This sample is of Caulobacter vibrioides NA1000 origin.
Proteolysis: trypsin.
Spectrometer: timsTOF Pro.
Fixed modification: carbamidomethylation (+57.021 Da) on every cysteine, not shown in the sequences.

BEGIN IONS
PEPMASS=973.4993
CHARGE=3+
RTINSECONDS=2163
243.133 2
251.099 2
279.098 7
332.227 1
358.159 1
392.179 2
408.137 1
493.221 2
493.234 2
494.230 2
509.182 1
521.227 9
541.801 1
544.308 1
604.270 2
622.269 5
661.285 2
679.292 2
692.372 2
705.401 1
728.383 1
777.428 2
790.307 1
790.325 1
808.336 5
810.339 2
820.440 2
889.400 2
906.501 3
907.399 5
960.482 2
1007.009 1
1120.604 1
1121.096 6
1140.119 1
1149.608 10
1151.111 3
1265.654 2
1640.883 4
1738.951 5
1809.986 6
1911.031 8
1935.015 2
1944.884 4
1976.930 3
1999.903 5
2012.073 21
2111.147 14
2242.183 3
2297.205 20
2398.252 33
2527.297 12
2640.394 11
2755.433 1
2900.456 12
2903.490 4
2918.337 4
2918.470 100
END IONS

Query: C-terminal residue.
It is lysine (K).

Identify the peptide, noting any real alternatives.
YDLETGEVTTAVSGLGGSVRPTPSPDGKK - secure, 99%

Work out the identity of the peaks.
332.227 = y(3)+ +GKK, 544.308 = y(5)+ +PD, 728.383 = y(7)+ +PS, 541.801 = y(10)++ +RPT, 820.440 = y(17)++, 1738.951 = y(18)+ +V, 1809.986 = y(19)+ +A, 1911.031 = y(20)+ +T, 2012.073 = y(21)+ +T, 2111.147 = y(22)+ +V, 1120.604 = y(23)++ +E, 2297.205 = y(24)+ +G, 2398.252 = y(25)+ +T, 2527.297 = y(26)+ +E, 2640.394 = y(27)+ +L, 2755.433 = y(28)+ +D, 279.098 = b(2)+ +YD, 392.179 = b(3)+ +L, 521.227 = b(4)+ +E, 622.269 = b(5)+ +T, 679.292 = b(6)+ +G, 808.336 = b(7)+ +E, 907.399 = b(8)+ +V, 661.285 = b(6)-H2O+, 790.325 = b(7)-H2O+, 889.400 = b(8)-H2O+, 251.099 = a(2)+, 2918.470 = precursor+, 243.133 = internal LE, 358.159 = internal DLE

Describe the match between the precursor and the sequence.
A theoretical m/z of 973.4962 puts the error at +3.1 ppm.

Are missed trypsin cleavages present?
1, located after K28.

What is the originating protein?
TolB protein (CCNA_00115, A0A0H3C2S9), residues 247 to 275.